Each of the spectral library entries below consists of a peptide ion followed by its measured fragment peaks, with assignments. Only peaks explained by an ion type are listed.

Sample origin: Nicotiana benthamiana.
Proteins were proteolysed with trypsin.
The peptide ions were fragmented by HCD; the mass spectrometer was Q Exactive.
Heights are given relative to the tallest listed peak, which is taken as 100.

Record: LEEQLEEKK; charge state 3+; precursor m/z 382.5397
215.14,100 a2
225.12,9 b2-H2O
231.10,35 int(EE-CO)
240.10,36 int(EQ-H2O)
241.08,49 int(EE-H2O)
243.13,61 b2
257.20,13 y2-H2O
258.11,24 int(EQ)
259.09,29 int(EE)
275.21,68 y2
353.18,15 int(EQL-H2O)
371.19,10 int(EQL)
372.18,24 b3
378.72,19 y6-H2O^2+
379.21,30 y6-NH3^2+
386.24,36 y3-H2O
404.25,48 y3
443.24,44 y7-H2O^2+
452.25,14 y7^2+
482.22,26 b4-H2O
500.23,14 b4
507.76,79 y8-H2O^2+
515.29,45 y4-H2O
516.76,17 y8^2+
533.29,63 y4
646.38,97 y5
756.43,14 y6-H2O
757.41,37 y6-NH3
774.43,34 y6
Est. probability: 99%

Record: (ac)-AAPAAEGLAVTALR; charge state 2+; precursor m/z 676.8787
169.10,47 int(AP)
173.13,11 int(VT-CO)
175.12,36 y1
183.11,9 int(VT-H2O)
185.09,18 b2
201.12,24 int(VT)
240.13,45 int(APA)
282.14,29 b3
288.20,11 y2
325.19,9 a4
353.18,35 b4
369.18,36 int(PAAE)
424.22,15 b5
426.20,15 int(PAAEG)
460.29,30 y4
559.36,27 y5
584.84,59 y12^2+
610.29,9 b7
630.39,55 y6
743.48,14 y7
800.50,100 y8
929.54,77 y9
1000.58,73 y10
1071.62,41 y11
1168.67,25 y12
Est. probability: 99%